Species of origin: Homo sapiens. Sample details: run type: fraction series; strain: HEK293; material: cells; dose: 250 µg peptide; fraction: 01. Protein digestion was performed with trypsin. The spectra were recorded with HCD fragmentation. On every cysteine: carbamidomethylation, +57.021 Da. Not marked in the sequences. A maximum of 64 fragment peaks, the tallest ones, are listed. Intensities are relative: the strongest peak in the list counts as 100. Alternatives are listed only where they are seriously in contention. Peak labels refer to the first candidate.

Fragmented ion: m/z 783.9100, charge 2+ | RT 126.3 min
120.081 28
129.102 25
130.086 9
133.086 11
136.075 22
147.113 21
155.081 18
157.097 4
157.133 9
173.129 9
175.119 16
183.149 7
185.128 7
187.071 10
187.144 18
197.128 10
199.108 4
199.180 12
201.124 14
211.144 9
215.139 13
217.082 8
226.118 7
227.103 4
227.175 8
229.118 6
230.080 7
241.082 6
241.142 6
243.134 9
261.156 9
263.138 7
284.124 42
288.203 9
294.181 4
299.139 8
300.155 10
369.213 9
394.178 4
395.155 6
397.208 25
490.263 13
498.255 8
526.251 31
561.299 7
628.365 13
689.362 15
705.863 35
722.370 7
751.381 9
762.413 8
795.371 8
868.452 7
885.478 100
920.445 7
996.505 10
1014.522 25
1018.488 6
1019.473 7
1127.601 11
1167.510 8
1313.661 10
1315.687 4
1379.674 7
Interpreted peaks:
  147.113 y1 +K
  261.156 y2 +N
  490.263 y4 +TQ
  561.299 y5 +A
  689.362 y6 +Q
  885.478 y8 +PV
  1014.522 y9 +E
  1127.601 y10 +L
  1313.661 y12 +GE
  705.863 y13²⁺ +P
  157.097 b1 +[+43.0058]-L
  130.086 y1-NH3
  868.452 y8-NH3
  996.505 y9-H2O
  129.102 a1
  284.124 internal-PGE
  300.155 internal-GEL
  397.208 internal-PGEL
  526.251 internal-PGELE
Best match: [+43.0058]-LPGELEPVQATQNK
Conf.: 99%
Calculated mass: 1565.8049 Da; Intensity explained: 49%; Source protein: Eukaryotic translation initiation factor 3 subunit G (EIF3G, O75821); Residues: 196-209; Species: Homo sapiens; Neutral mass: 1565.805 Da; Order taken from the database: G3-E4, P7-V8, T11-Q12